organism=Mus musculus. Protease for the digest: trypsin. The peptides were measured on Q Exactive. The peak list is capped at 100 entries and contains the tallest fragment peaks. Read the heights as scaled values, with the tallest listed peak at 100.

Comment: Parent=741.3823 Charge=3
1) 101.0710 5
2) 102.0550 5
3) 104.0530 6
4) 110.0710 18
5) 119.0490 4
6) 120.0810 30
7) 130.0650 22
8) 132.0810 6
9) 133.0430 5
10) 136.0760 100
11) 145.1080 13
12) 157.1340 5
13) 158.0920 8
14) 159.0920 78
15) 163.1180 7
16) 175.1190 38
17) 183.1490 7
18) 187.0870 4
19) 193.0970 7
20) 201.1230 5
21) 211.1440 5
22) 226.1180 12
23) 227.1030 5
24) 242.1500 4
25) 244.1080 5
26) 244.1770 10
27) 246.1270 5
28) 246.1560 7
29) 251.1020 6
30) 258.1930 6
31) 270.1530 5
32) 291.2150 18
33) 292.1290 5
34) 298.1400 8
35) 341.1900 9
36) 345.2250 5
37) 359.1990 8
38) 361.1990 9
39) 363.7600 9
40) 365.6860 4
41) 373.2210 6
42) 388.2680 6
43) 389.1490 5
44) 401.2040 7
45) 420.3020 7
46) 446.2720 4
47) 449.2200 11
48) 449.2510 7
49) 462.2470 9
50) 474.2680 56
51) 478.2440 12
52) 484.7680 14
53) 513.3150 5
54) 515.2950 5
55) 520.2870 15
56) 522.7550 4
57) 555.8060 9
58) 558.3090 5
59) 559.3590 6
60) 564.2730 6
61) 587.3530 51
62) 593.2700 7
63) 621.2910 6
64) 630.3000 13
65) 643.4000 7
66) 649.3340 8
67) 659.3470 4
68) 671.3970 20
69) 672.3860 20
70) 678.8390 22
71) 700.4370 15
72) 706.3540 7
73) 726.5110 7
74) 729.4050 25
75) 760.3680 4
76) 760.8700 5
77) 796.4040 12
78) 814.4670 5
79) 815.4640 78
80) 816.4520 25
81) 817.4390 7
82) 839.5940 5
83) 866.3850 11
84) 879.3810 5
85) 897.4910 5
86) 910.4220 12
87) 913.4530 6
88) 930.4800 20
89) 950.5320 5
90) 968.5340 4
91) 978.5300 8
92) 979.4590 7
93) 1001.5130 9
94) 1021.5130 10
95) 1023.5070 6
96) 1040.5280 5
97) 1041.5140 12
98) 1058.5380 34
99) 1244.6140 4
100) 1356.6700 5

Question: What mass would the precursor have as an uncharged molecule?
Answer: 2221.125 Da, found by subtracting 1.00728 from the m/z and multiplying the difference by 3.

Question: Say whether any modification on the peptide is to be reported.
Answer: Yes, modified as follows: an iTRAQ 4-plex tag on the N-terminus.

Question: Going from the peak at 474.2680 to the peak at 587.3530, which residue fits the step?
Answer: The gap is 113.0850, which matches leucine or isoleucine (L/I), residue mass 113.0841.

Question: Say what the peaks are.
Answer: 175.1190 y1, 361.1990 y2, 462.2470 y3, 672.3860 y5, 729.4050 y6, 930.4800 y8, 1001.5130 y9, 1058.5380 y10, 1244.6140 y11, 244.1770 b1, 345.2250 b2, 474.2680 b3, 587.3530 b4, 700.4370 b5, 815.4640 b6, 978.5300 b7, 158.0920 y1-NH3, 558.3090 y4-NH3, 913.4530 y8-NH3, 1040.5280 y10-H2O, 1041.5140 y10-NH3, 446.2720 a3, 559.3590 a4, 950.5320 a7, 183.1490 internal-PL-CO, 211.1440 internal-PL, 244.1080 internal-WG, 102.0550 imm. E, 136.0760 imm. Y, 159.0920 imm. W, 145.1080 whole tag

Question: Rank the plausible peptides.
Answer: {"(+144.10)-VTEILDYWGANSGPLTWR": 0.99}

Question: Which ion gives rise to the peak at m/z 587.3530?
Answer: The peak at m/z 587.3530 is assigned to b4, which represents the first 4 residues (VTEI), charge 1+.

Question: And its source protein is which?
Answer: Conserved oligomeric Golgi complex subunit 4 (Cog4, Q8R1U1), residues 742 to 759.